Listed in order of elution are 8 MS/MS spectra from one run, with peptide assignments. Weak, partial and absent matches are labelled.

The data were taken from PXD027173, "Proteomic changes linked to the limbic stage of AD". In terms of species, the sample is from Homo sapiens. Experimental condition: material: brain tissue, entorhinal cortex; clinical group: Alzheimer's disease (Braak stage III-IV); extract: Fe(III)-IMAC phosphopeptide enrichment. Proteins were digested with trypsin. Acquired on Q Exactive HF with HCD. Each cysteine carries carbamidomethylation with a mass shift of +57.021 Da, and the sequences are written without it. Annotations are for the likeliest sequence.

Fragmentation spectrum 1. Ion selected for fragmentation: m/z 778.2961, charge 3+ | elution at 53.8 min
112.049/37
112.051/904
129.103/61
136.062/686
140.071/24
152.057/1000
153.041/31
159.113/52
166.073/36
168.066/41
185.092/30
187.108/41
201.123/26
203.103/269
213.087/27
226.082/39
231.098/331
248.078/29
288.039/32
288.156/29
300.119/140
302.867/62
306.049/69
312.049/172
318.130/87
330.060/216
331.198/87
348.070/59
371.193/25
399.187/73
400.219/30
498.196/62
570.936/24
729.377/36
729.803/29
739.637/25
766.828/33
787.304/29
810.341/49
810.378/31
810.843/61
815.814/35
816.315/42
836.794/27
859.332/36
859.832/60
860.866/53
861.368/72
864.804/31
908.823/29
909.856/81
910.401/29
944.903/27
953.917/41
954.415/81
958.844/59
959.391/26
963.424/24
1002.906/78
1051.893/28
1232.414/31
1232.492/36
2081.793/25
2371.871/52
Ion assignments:
- y3 +PSK, 331.198
- y4 +S[+79.9663], 498.196
- y7 +PSK, 810.378
- y15²⁺, 864.804
- y17²⁺ +TS, 958.844
- y19²⁺ +SV, 1051.893
- b2 +TE, 231.098
- b3 +S, 318.130
- y1-H2O, 129.103
- y4-H3PO4, 400.219
- y14-H3PO4²⁺, 787.304
- y15-H3PO4²⁺, 815.814
- y16-H3PO4²⁺, 859.332
- y17-H3PO4²⁺, 909.856
- y18-H3PO4²⁺, 959.391
- y19-H3PO4²⁺, 1002.906
- b2-H2O, 213.087
- b3-H2O, 300.119
- b4-H2O, 399.187
- a2, 203.103
- int(SVT), 288.156
- y15-H3PO4²⁺+i, 816.315
- y16-H3PO4²⁺+i, 859.832
Peptide: TESVTSGPM[+15.9949]S[+79.9663]PEGS[+79.9663]PSKS[+79.9663]PSK (leaning, 75%)

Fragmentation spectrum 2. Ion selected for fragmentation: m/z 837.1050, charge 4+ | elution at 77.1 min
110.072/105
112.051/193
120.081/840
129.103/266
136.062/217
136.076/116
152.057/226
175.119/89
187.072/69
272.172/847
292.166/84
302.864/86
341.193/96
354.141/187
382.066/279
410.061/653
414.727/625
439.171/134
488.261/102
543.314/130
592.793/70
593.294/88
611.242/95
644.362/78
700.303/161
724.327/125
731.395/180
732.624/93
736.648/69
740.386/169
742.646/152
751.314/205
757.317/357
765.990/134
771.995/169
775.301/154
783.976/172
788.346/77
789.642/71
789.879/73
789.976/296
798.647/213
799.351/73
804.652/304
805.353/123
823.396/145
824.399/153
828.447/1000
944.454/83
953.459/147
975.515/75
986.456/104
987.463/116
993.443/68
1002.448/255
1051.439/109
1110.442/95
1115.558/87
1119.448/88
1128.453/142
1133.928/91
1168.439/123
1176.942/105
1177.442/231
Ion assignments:
- y5, 543.314
- y6 +T, 644.362
- y7 +S, 731.395
- y8 +P, 828.447
- y8²⁺, 414.727
- y9 +F, 975.515
- y9²⁺, 488.261
- b2 +AD, 187.072
- y1-H2O, 129.103
- b21-H2O²⁺, 1176.942
- b21-NH3²⁺, 1177.442
- imm. H, 110.072
- imm. F, 120.081
Peptide: ADS[+79.9663]LEQTNHEKDSESSNDDTSFPSTPEGIK (doubtful, 20%); else ADSLEQTNHEKDS[+79.9663]ESSNDDTSFPSTPEGIK (doubtful, 10%); else ADSLEQTNHEKDSES[+79.9663]SNDDTSFPSTPEGIK (doubtful, 10%); else ADSLEQTNHEKDSESS[+79.9663]NDDTSFPSTPEGIK (doubtful, 10%)
Localization is not certain.

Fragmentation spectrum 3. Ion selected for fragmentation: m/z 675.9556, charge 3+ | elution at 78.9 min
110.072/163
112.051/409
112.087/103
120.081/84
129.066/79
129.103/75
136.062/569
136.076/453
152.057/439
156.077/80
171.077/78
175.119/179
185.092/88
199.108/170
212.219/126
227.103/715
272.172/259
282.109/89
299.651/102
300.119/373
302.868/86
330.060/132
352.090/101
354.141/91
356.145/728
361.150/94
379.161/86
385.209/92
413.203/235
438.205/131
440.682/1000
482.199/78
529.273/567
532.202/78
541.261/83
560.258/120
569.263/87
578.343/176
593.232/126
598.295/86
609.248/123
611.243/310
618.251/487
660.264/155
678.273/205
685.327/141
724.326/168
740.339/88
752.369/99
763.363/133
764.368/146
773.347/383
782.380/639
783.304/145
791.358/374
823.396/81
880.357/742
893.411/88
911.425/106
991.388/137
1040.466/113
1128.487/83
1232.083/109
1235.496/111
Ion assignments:
- y1 +R, 175.119
- y4 +PQE, 529.273
- y6 +SS[+79.9663], 783.304
- y7 +P, 880.357
- y7²⁺, 440.682
- y10 +PEE, 1235.496
- y10²⁺, 618.251
- b3 +QSY, 379.161
- b6 +PSD, 678.273
- b7 +L, 791.358
- y5-H3PO4, 598.295
- y5-H3PO4²⁺, 299.651
- y6-H3PO4, 685.327
- y7-H3PO4, 782.380
- y8-H3PO4, 911.425
- y8-H2O, 991.388
- y9-H3PO4, 1040.466
- y10-H3PO4²⁺, 569.263
- y10-H2O²⁺, 609.248
- b3-H2O, 361.150
- b6-H2O, 660.264
- b7-H2O, 773.347
- b10-H2O, 1128.487
- a7, 763.363
- int(PS), 185.092
- int(PE-CO), 199.108
- int(PE), 227.103
- int(PSD-H2O), 282.109
- int(PSD), 300.119
- int(PSS[+79.9663]), 352.090
- int(PEE), 356.145
- int(PSDL), 413.203
- imm. R-NH3, 112.087
- imm. Y, 136.076
Peptide: QSYPSDLPEEPSS[+79.9663]PQER (confident, 98%)
Precursor mass error: +4.2 ppm; Explained intensity: 67%; Cleavages seen: 7 of 16

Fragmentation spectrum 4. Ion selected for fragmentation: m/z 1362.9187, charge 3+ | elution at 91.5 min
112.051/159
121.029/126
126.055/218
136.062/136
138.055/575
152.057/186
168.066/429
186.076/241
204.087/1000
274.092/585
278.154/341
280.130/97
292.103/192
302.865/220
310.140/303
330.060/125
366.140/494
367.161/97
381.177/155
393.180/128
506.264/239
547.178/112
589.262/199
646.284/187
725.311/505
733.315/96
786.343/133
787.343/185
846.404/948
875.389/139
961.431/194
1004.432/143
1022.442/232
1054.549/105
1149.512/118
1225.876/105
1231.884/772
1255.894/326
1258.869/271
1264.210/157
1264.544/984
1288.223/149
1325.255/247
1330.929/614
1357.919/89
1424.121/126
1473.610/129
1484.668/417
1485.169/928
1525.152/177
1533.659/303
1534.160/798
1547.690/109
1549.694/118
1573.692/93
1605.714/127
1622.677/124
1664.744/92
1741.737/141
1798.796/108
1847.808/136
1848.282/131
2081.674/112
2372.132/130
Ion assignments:
- y2 +MK, 278.154
- y3 +D, 393.180
- y4 +L, 506.264
- y7 +PQD, 846.404
- y8 +D, 961.431
- y10 +TS, 1149.512
- y14, 1547.690
- y28-NH3²⁺, 1484.668
- b3-H2O, 280.130
- b6-H2O, 589.262
- b7-H2O, 646.284
- b8-H3PO4, 733.315
- b10-H3PO4, 875.389
- b11-H3PO4, 1004.432
- b36-H3PO4²⁺, 1798.796
- int(PPN[+0.9840]), 310.140
- int(PPN[+0.9840]G), 367.161
- int(APPN[+0.9840]), 381.177
- y28-NH3²⁺+i, 1485.169
Peptide: EPAPPN[+0.9840]GS[+79.9663]AAEPPTEAASREENQAGPEATTSDPQDLDMK (fairly confident, 90%)
Precursor mass error: +0.5 ppm; Explained intensity: 28%; Cleavages seen: 7 of 38

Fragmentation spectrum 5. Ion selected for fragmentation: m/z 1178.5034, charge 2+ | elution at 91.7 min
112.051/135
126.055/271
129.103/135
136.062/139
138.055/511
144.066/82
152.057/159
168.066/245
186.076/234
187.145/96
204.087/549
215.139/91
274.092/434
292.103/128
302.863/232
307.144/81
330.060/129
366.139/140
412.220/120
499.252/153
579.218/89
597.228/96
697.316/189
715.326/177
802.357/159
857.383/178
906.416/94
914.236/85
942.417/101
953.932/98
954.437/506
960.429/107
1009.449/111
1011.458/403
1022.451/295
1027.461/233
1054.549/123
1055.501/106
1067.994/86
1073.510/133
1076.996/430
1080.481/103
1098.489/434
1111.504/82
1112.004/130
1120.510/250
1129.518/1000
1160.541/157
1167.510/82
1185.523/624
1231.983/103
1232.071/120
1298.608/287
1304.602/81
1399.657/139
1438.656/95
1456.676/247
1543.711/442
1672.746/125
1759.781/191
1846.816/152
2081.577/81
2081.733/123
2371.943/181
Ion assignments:
- y8, 857.383
- y9 +P, 954.437
- y10 +G, 1011.458
- y11 +S, 1098.489
- y12 +S, 1185.523
- y13 +L, 1298.608
- y14 +T, 1399.657
- y15 +G, 1456.676
- y16 +S, 1543.711
- y17 +E, 1672.746
- y18 +S, 1759.781
- y19 +S, 1846.816
- b2 +TL, 215.139
- b5 +S[+79.9663]QS, 597.228
- y11-H2O, 1080.481
- y12-H2O, 1167.510
- y15-H2O, 1438.656
- y21-H3PO4²⁺, 1022.451
- b4-H3PO4, 412.220
- b5-H3PO4, 499.252
- b5-H2O, 579.218
- b7-H3PO4, 715.326
- b8-H3PO4, 802.357
- b10-H3PO4, 960.429
- b11-H3PO4, 1073.510
- b12-H3PO4, 1160.541
- b14-H3PO4, 1304.602
- b21-H3PO4²⁺, 1027.461
- b22-H3PO4²⁺, 1076.996
- a2, 187.145
- parent-H3PO4²⁺, 1129.518
Peptide: TLS[+79.9663]QSSESGTLSSGPPGHTMEVS (confident, 98%)
Precursor mass error: -0.6 ppm; Explained intensity: 57%; Cleavages seen: 13 of 22

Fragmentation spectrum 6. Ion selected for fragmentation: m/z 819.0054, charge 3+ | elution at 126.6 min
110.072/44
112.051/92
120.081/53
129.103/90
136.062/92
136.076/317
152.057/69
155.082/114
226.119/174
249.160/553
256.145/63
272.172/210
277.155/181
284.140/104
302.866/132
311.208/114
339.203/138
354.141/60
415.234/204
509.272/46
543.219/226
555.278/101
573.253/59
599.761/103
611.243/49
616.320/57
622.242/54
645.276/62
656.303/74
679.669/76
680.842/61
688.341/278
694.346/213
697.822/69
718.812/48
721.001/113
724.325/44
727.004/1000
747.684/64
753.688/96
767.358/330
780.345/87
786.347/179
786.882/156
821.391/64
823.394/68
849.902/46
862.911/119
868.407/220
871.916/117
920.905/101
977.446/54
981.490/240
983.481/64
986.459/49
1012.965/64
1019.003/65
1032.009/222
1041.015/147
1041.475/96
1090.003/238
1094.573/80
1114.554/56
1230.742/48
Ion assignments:
- y2 +PR, 272.172
- b3 +TDH, 354.141
- b6 +GAE, 611.243
- b7 +I, 724.325
- b8 +V, 823.394
- b9 +Y, 986.459
- b10 +K, 1114.554
- y11-H3PO4²⁺, 622.242
- parent-H3PO4³⁺, 786.347
- imm. H, 110.072
- imm. Y, 136.076
Peptide: TDHGAEIVYKS[+79.9663]PVVS[+79.9663]GDTS[+79.9663]PR (tentative, 60%); else TDHGAEIVYKS[+79.9663]PVVSGDT[+79.9663]S[+79.9663]PR (doubtful, 5%); else TDHGAEIVYKSPVVS[+79.9663]GDT[+79.9663]S[+79.9663]PR (doubtful, 5%)
Localization is not certain.

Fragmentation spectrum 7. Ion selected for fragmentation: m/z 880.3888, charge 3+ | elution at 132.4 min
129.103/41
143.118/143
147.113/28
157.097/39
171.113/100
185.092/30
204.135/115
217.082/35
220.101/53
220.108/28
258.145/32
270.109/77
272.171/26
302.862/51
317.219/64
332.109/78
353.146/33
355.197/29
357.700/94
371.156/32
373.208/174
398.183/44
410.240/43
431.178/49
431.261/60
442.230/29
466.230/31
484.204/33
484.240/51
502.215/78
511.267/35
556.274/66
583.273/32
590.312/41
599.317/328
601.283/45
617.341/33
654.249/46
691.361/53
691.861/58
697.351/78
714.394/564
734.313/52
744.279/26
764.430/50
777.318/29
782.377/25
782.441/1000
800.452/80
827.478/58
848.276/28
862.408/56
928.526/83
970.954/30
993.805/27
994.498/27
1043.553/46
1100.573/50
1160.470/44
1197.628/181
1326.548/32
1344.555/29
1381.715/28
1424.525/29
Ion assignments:
- y1 +K, 147.113
- y2 +G, 204.135
- y3 +L, 317.219
- y4 +N, 431.261
- y5 +W, 617.341
- y6 +P, 714.394
- y6²⁺, 357.700
- y7 +L, 827.478
- y8 +T, 928.526
- y9 +D, 1043.553
- y10 +G, 1100.573
- y11 +P, 1197.628
- y11²⁺, 599.317
- y13 +PS, 1381.715
- y13²⁺, 691.361
- b2 +AV, 171.113
- b3 +S, 258.145
- b5 +ED, 502.215
- b6 +V, 601.283
- y1-H2O, 129.103
- y11-H2O²⁺, 590.312
- y20-H3PO4²⁺, 970.954
- b5-H2O, 484.204
- b6-H2O, 583.273
- b13-H3PO4, 1160.470
- b15-H3PO4, 1344.555
- b15-H2O, 1424.525
- a2, 143.118
- int(SP-CO), 157.097
- int(SP), 185.092
- int(SE), 217.082
- int(PGD), 270.109
- int(SED), 332.109
- int(PGDT), 371.156
- int(PWN), 398.183
- int(VSED), 431.178
- int(PGDTL), 484.240
- int(LPWN), 511.267
- y13²⁺+i, 691.861
Peptide: AVSEDVSN[+0.9840]GS[+79.9663]SGSPSPGDTLPWNLGK (fairly confident, 90%)
Precursor mass error: +0.4 ppm; Explained intensity: 59%; Cleavages seen: 16 of 25

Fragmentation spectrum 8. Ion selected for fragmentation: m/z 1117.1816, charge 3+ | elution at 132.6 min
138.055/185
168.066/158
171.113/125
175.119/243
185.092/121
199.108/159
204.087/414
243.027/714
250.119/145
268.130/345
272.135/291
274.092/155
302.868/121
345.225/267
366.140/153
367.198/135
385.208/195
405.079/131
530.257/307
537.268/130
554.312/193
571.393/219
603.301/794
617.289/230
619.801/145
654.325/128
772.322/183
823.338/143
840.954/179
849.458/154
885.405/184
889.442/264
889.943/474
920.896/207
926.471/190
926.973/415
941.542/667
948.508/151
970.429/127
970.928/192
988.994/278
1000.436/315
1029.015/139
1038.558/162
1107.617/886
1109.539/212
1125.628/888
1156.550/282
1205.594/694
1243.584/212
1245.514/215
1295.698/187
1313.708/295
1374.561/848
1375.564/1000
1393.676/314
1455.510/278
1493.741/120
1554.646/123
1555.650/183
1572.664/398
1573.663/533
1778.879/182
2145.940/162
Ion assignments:
- y1 +R, 175.119
- y3 +GL, 345.225
- y5 +LL, 571.393
- y9, 941.542
- y11 +PS, 1125.628
- y13 +ST[+79.9663], 1393.676
- y17²⁺, 889.442
- b2 +RD, 272.135
- b7, 772.322
- b8 +I, 885.405
- b9 +N[+0.9840], 1000.436
- b12 +GGM, 1245.514
- b13 +E, 1374.561
- b15 +PT, 1572.664
- y11-H2O, 1107.617
- y11-H2O²⁺, 554.312
- y13-H3PO4, 1295.698
- b15-H2O, 1554.646
- b18-NH3²⁺, 920.896
- b19-NH3²⁺, 970.429
- int(PSTV), 385.208
- y17²⁺+i, 889.943
- b19-NH3²⁺+i, 970.928
- b13+i, 1375.564
- b15-H2O+i, 1555.650
- b15+i, 1573.663
Peptide: RDPSSNDIN[+0.9840]GGMEPTPSTVST[+79.9663]PSPSADLLGLR (fairly confident, 90%)
Precursor mass error: +1.5 ppm; Explained intensity: 51%; Cleavages seen: 13 of 31